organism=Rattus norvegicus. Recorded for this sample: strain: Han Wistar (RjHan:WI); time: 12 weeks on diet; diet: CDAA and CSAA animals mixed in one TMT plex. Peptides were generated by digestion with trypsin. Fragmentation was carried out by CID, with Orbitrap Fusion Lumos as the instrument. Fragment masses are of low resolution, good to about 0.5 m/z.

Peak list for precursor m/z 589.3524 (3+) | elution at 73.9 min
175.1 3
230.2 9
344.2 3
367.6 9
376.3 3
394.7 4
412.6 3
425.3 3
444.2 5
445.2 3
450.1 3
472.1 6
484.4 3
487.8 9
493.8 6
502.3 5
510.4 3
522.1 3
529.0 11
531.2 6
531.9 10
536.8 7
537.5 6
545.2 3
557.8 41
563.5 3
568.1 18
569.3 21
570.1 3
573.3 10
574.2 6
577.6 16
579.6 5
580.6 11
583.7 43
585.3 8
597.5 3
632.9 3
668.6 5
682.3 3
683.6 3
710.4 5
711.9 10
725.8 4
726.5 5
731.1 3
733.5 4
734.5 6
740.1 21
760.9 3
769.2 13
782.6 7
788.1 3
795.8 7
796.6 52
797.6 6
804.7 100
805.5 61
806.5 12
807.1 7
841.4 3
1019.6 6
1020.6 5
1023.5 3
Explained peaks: 175.1 (y1 +R), 585.3 (y5), 529.0 (y7^2 +NK[TMT6plex]), 597.5 (y8^2 +H), 632.9 (y9^2 +A), 668.6 (y10^2 +A), 711.9 (y11^2 +S), 344.2 (b1 +[TMT6plex]-N), 502.3 (b3 +SA), 573.3 (b4 +A), 710.4 (b5 +H), 683.6 (b9^2), 740.1 (b10^2 +L), 796.6 (b11^2 +I), 583.7 (precursor-H2O^3)
Interpretation: [TMT6plex]-NSAAHNK[TMT6plex]PSLIR (very high, 99%)
Modifications: a TMT 6/10/11-plex tag on the N-terminus and a TMT 6/10/11-plex tag on K7
Theoretical neutral mass: 1765.0364 Da
Mass error: -0.6 ppm
Share of listed intensity explained: 28%
Cleavages seen: 9 of 11
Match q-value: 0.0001
Protein's organism: Rattus norvegicus
Measured neutral mass: 1765.035 Da
Termini: one end was not made by the enzyme